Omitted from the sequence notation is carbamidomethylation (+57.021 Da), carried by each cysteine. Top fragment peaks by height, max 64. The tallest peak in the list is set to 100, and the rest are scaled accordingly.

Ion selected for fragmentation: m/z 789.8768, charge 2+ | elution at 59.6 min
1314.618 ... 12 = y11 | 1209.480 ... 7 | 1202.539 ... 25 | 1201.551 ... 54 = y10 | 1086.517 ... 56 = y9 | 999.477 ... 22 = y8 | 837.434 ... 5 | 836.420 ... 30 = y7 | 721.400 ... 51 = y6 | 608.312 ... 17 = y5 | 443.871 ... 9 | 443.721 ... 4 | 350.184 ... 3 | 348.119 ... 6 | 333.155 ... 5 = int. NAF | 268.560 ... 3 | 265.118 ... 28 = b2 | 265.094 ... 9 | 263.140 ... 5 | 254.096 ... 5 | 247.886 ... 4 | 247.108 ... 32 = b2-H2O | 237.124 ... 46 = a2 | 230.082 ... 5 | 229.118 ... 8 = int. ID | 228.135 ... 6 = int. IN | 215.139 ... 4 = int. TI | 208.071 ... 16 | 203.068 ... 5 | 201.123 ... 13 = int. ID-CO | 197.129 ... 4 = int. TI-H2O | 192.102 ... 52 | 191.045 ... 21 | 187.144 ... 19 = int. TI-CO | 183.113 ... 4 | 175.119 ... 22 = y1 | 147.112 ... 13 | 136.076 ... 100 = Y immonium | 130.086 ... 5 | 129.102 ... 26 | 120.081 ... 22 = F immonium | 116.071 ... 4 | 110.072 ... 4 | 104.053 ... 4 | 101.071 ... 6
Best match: YTIDSYDINAFTR
Confidence: 99%
Elemental formula: C71H103N17O24 | Theoretical neutral mass: 1577.7362 Da | Precursor mass error: +1.8 ppm | Bond coverage: 8 of 12 | Precursor neutral mass: 1577.739 Da | Residues whose order the peaks leave open: Y1-T2, N9-T12

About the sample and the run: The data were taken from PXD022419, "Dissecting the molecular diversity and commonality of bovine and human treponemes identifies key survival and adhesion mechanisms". Sample conditions: material: cell pellet. The protease used was trypsin. Note that the instrument was Q Exactive.